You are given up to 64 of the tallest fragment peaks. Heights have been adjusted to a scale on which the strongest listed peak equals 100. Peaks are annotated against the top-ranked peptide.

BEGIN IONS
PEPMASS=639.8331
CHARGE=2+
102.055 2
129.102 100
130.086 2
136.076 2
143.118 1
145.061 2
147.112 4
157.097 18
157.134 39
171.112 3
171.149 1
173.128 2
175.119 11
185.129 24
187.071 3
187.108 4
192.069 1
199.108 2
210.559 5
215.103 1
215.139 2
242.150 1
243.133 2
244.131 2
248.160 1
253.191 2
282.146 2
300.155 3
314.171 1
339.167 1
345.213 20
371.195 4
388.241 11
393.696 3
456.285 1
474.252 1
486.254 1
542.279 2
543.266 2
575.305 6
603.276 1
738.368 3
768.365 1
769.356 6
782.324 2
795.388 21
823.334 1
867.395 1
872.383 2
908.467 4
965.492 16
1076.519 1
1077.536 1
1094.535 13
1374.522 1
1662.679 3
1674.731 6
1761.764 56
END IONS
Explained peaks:
- immonium E, 102.055
- y1-H2O, 129.102
- y1-NH3, 130.086
- immonium Y, 136.076
- y1, 147.112
- a2, 157.134
- b2, 185.129
- y2, 248.160
- int LEG-H2O, 282.146
- int LEG, 300.155
- b3, 314.171
- y3, 345.213
- b4, 371.195
- y4, 474.252
- y5, 575.305
- y6, 738.368
- y7, 795.388
- y8, 908.467
- y9, 965.492
- y10-H2O, 1076.519
- y10, 1094.535
Rank 1: ALEGLGYTEPTK (prob. 0.99)
Calculated monoisotopic mass: 1277.6503 Da | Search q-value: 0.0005 | Protein match: ATP-dependent RNA helicase DbpA (dbpA, P42305)

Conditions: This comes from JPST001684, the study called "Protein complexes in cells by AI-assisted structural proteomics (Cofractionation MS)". Biological source: Bacillus subtilis subsp. subtilis str. 168. Experimental condition: strain: 168. Digestion: trypsin. The experiment used Q Exactive as its mass spectrometer.